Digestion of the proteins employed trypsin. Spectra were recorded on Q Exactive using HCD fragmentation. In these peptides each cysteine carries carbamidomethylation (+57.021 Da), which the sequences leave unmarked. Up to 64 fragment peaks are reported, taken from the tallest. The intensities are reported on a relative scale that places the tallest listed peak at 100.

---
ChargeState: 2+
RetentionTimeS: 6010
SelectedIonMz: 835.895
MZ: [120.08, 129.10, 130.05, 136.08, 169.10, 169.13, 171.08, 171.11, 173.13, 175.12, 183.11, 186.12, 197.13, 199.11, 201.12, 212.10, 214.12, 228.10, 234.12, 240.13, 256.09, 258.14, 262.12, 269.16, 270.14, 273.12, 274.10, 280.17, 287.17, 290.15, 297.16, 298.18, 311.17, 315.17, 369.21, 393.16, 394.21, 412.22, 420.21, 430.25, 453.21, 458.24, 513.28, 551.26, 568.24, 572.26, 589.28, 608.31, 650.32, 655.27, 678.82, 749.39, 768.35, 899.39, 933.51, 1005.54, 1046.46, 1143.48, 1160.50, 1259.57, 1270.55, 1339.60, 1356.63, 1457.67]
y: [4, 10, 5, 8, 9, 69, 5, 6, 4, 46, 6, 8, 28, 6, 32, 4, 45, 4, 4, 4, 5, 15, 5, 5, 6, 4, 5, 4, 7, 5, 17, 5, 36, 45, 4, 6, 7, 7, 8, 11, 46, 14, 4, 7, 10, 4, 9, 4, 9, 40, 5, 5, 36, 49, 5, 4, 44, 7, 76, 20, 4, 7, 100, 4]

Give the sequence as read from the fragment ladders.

Converting the precursor at m/z 835.895 (2+) to neutral mass gives 1669.775 Da.

For the y series, read from the C-terminus and start from water plus a proton (19.018):
y1 175.12: +156.10 = R
y2 290.15: +115.03 = D
y3 453.21: +163.06 = Y
y4 568.24: +115.03 = D
y5 655.27: +87.03 = S
y6 768.35: +113.08 = L/I
y7 899.39: +131.04 = M
y8 1046.46: +147.07 = F
y9 1160.50: +114.04 = N
y10 1259.57: +99.07 = V
y11 1356.63: +97.06 = P
y12 1457.67: +101.04 = T
End of the y ladder to MH+: 213.11 = a gap consistent with G + R, or N + V

With a proton (1.007) as the starting point, the b ladder from the N-terminus reads:
b 214.12: +213.11 = a gap consistent with G + R, or N + V
b 315.17: +101.05 = T
b 412.22: +97.05 = P

These steps get as far as <213.11>TPVNFMLSDYDR, leaving the gaps open. L stands for leucine or isoleucine, which have the same mass.

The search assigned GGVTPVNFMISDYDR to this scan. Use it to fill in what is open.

The gap of 213.11 is GGV, calculated 213.111.
Its calculated mass is 1669.777 Da, and the precursor gives 1669.775.

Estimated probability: 99%
Ion assignments: imm(F) = 120.08; imm(Y) = 136.08; int(PV-CO) = 169.13; int(TP-CO) = 171.11; int(VT-CO) = 173.13; y1 = 175.12; int(VT-H2O) = 183.11; a3 = 186.12; int(PV) = 197.13; int(TP) = 199.11; int(VT) = 201.12; b3 = 214.12; int(NF-CO) = 234.12; int(GVT-H2O) = 240.13; int(GVT) = 258.14; int(NF) = 262.12; y2-NH3 = 273.12; int(VTP-H2O) = 280.17; a4 = 287.17; y2 = 290.15; b4-H2O = 297.16; int(VTP) = 298.18; int(PVN) = 311.17; b4 = 315.17; int(NFM) = 393.16; b5-H2O = 394.21; b5 = 412.22; y3 = 453.21; int(PVNF) = 458.24; y4 = 568.24; int(PVNFM) = 589.28; b7-NH3 = 608.31; y5 = 655.27; y11++ = 678.82; y6 = 768.35; y7 = 899.39; y8 = 1046.46; y9-NH3 = 1143.48; y9 = 1160.50; y10 = 1259.57; y11-NH3 = 1339.60; y11 = 1356.63; y12 = 1457.67